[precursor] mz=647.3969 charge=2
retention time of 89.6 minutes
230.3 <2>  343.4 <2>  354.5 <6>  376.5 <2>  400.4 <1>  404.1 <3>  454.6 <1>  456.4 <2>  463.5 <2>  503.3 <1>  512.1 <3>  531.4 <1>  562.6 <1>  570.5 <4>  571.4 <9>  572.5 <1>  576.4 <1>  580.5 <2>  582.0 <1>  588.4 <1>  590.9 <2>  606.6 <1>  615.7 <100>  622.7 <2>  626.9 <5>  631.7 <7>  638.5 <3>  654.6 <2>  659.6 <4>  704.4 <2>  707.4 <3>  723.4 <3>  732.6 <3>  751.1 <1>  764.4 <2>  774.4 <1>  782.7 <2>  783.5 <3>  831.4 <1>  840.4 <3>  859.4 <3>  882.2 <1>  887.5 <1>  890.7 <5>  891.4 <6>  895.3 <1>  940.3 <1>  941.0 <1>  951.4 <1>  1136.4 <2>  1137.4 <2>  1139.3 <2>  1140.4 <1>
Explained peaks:
* 571.4 = b3+
* 572.5 = b3+ M+1
* 638.5 = precursor-H2O++
* 723.4 = y4+
* 890.7 = a6+
Sequences that fit:
1. (+229.16)-LLDM(+15.99)LSK(+229.16) (0.90)
PTMs: a TMT 6/10/11-plex tag on the N-terminus, oxidation on M4 and a TMT 6/10/11-plex tag on K7; Precursor error: +1.0 ppm; Explained intensity: 9%; Backbone bonds with an ion: 1 of 6; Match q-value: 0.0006; From protein: Rabankyrin-5 (ANKFY1, Q9P2R3); Organism: Homo sapiens

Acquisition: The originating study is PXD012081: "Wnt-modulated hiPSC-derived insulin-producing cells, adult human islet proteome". Species sampled: Homo sapiens. Conditions of this sample: run type: fraction series; material: hiPSC-derived pancreatic endocrine cells and adult pancreatic islets (mixed in TMT pool); extract: basic pH reversed-phase peptide fraction. Enzyme: trypsin. Instrument and fragmentation method: Orbitrap Fusion, CID. Expect fragment mass errors of up to 0.5 m/z.